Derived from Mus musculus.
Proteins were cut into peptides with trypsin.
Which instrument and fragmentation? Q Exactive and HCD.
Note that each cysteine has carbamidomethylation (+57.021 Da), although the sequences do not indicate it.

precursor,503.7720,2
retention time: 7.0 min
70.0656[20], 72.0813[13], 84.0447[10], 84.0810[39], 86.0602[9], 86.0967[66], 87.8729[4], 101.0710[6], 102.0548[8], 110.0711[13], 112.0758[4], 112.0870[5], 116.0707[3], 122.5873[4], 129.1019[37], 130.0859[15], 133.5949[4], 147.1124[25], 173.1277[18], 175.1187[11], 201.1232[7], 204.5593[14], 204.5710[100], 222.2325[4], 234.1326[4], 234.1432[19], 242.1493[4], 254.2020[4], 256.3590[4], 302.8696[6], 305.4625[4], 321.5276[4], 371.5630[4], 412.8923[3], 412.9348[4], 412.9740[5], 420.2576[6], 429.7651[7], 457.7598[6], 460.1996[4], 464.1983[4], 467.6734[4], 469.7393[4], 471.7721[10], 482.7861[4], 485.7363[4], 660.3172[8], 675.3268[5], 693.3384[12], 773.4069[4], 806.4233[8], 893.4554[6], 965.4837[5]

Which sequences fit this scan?
LSITKDN[Deamidated]SK
Confidence: 98%

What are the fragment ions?
84.08  imm(K-NH3)
86.10  imm(L/I)
129.10  y1-H2O
130.09  y1-NH3
147.11  y1
173.13  a2
201.12  b2
234.14  y2
460.20  int TKDN[Deamidated]
464.20  y4
675.33  y6-H2O
693.34  y6
773.41  b7
806.42  y7
893.46  y8

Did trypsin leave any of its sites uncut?
1, located after K5.

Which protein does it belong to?
CP1-10 heavy chain variable region (CP1-10VH, B5UB62), residues 67 to 75 (shared; other genes: 8).